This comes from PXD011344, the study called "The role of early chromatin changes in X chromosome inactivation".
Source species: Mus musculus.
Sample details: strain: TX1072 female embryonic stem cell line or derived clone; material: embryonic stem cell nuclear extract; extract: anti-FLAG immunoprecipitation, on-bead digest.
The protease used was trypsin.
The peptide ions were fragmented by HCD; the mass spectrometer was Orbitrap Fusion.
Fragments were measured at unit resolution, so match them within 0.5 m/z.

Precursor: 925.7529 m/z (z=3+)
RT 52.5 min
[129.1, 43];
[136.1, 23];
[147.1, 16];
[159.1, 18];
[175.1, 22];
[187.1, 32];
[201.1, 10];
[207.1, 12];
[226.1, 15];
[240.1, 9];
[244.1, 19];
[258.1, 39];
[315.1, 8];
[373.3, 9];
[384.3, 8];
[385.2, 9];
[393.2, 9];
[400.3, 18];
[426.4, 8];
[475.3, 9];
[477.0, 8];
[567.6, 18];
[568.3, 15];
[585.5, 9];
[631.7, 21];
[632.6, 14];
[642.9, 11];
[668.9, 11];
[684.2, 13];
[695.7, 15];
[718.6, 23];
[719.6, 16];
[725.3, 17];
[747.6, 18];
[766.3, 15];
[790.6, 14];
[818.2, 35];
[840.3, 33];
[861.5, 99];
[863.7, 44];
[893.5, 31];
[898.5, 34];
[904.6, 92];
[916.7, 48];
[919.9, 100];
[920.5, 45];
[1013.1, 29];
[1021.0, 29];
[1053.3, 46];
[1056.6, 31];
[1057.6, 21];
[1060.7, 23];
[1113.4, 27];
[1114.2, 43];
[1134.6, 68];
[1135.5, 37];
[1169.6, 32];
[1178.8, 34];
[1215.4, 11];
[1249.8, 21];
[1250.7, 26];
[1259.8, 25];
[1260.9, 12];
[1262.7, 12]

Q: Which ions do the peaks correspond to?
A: 136.1 Imm-Y | 159.1 Imm-W | 175.1 y1+ | 187.1 b2+ | 240.1 b3-H2O+ | 258.1 b3+ | 393.2 a4+ | 475.3 y3+ | 725.3 y13++ | 818.2 y14++ | 840.3 y21+++ | 863.7 y22+++ | 893.5 y7+ | 904.6 b16-H2O++ | 919.9 prec-H2O+++ | 1013.1 y17++ | 1056.6 y18++ | 1113.4 y19++ or a10+ | 1134.6 y10+ | 1135.5 y10+ M+1 | 1250.7 y21-H2O++ | 1259.8 y21++ | 1262.7 y11+

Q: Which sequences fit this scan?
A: GEAYENSDFKWADKPSGSPSFWNR
Assignment confidence: 0.99

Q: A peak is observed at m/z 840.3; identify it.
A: m/z 840.3 corresponds to y21+++, i.e. the last 21 residues (YENSDFKWADKPSGSPSFWNR), charge 3+.

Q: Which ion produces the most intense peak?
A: m/z 919.9 corresponds to prec-H2O+++, i.e. the whole peptide after loss of water.

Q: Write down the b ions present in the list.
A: b2 and b3.

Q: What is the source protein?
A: G-protein coupled receptor-associated sorting protein 1 (Gprasp1, Q5U4C1), residues 181 to 204.